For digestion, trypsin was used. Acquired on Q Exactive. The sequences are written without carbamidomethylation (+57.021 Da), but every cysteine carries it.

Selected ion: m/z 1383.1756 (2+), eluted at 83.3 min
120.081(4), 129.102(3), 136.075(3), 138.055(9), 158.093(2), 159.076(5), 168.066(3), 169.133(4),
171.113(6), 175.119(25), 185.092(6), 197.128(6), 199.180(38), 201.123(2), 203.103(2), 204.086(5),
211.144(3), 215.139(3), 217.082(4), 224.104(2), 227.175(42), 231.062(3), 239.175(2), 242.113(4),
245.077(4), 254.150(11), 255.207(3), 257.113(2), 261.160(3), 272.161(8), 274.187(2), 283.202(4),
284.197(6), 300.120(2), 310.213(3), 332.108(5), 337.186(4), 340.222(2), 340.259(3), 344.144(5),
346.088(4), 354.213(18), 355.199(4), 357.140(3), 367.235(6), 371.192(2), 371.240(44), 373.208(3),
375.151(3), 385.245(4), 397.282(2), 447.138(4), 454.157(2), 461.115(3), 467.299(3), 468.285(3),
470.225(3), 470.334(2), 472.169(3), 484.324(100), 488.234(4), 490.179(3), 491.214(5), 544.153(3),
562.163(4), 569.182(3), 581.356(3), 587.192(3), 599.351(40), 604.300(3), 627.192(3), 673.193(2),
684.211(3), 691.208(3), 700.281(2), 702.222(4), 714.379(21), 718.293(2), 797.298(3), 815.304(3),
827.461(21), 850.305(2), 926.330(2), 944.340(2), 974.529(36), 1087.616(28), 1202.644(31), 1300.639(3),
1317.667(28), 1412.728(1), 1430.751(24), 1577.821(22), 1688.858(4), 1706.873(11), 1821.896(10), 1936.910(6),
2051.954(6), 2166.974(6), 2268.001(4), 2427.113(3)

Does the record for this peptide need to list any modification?
None to report.

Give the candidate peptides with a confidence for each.
LLLGTTDDDDEFLDDIFLDDLPVR
Certainty: 0.99

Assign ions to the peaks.
175.119 y1; 274.187 y2; 371.240 y3; 484.324 y4; 599.351 y5; 714.379 y6; 827.461 y7; 974.529 y8; 1087.616 y9; 1202.644 y10; 1317.667 y11; 1430.751 y12; 1577.821 y13; 1706.873 y14; 1821.896 y15; 1936.910 y16; 2268.001 y19; 227.175 b2; 340.259 b3; 397.282 b4; 2051.954 b18; 158.093 y1-NH3; 354.213 y3-NH3; 467.299 y4-NH3; 1300.639 y11-NH3; 1688.858 y14-H2O; 199.180 a2; 159.076 internal-GT; 169.133 internal-PV-CO; 171.113 internal-LG; 185.092 internal-TT-H2O; 197.128 internal-PV; 203.103 internal-TT; 211.144 internal-LP; 217.082 internal-TD; 231.062 internal-DD; 245.077 internal-DE; 254.150 internal-LGT-H2O; 261.160 internal-FL; 272.161 internal-LGT; 284.197 internal-LLG; 310.213 internal-LPV; 332.108 internal-TDD; 344.144 internal-LDD; 346.088 internal-DDD; 373.208 internal-LGTT; 375.151 internal-GTTD; 385.245 internal-LLGT; 447.138 internal-TDDD; 461.115 internal-DDDD; 491.214 internal-FLDD; 120.081 Imm-F